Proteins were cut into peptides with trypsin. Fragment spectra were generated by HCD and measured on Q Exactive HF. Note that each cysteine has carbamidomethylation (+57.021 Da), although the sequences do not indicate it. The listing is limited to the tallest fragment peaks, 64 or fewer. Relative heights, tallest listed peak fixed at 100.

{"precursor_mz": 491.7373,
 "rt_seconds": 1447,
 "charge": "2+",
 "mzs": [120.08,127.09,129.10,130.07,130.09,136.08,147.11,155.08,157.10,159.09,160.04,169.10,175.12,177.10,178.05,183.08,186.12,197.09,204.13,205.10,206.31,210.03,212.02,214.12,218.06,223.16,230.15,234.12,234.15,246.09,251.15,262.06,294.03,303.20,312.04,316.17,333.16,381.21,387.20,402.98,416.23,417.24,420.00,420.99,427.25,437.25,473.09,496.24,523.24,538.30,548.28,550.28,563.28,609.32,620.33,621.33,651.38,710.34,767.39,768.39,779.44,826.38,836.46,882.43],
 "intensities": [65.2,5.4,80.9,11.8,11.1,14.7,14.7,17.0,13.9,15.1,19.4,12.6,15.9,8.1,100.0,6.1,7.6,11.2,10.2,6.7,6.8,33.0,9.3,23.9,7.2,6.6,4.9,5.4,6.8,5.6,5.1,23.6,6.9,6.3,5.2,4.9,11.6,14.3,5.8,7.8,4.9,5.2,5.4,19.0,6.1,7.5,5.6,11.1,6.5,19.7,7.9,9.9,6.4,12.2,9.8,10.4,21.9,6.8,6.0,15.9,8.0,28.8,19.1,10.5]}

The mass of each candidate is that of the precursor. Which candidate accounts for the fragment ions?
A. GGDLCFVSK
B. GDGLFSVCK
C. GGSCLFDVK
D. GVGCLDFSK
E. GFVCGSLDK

Option D, GVGCLDFSK. Matched ions (b and y): 2 for A, 1 for B, 1 for C, 8 for D and 2 for E.

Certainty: firm
Fragment matches:
a2	129.10
imm(F)	120.08
y7	826.38
b3	214.12
y1	147.11
y3	381.21
b2	157.10
y5	609.32
y4	496.24
y1-NH3	130.09
a3	186.12
y2	234.15
Probably co-isolated: FGQLTYVR (2+), giving y1 175.12, b2 205.10, b3 333.16, y3 437.25, y4 538.30, y5 651.38, y6 779.44, y7 836.46